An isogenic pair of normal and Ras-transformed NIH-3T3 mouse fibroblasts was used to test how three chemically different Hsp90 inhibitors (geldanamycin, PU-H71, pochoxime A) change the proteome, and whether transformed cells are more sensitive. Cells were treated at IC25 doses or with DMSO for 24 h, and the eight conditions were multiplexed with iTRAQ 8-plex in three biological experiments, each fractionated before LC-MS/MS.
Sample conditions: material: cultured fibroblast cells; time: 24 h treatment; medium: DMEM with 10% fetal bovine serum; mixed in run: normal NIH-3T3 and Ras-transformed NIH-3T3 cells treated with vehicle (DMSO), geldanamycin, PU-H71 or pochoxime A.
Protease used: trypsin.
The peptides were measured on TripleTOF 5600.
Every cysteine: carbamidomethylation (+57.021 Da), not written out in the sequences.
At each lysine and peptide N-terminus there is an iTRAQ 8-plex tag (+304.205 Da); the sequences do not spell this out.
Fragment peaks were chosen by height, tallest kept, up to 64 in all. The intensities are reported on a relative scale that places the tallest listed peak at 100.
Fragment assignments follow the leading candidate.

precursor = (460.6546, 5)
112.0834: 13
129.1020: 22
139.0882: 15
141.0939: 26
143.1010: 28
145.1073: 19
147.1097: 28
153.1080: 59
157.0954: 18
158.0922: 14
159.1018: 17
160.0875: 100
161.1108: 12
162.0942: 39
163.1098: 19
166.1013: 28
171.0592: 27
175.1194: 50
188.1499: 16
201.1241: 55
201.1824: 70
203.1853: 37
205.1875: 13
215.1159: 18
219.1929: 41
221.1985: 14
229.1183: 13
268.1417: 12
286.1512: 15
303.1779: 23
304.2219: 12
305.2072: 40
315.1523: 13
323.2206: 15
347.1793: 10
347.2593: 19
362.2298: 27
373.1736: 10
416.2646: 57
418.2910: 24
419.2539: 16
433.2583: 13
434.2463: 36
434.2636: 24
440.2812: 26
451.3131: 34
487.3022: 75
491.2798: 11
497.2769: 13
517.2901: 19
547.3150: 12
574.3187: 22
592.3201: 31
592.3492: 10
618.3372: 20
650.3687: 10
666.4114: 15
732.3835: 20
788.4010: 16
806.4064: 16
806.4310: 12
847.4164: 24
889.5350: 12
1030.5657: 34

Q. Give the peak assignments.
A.
158.0922: y1-NH3
175.1194: y1
286.1512: y2-NH3
303.1779: y2
373.1736: internal-TGVD
416.2646: y3
434.2636: b1
487.3022: y4
517.2901: b2-H2O
574.3187: b3-H2O
592.3201: b3
618.3372: y5
732.3835: y6
788.4010: b5-H2O
806.4310: b5
847.4164: y7

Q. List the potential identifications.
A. ETGVDLTKDNMALQR 99%

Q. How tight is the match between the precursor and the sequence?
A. Against the calculated m/z of 460.6565, the error is -4.2 ppm.

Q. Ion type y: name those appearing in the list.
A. y1, y2, y3, y4, y5, y6 and y7.

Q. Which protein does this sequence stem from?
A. Stress-70 protein, mitochondrial (Hspa9, P38647), residues 293 to 307.

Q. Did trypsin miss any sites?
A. Missed cleavage count: 1; located after K8.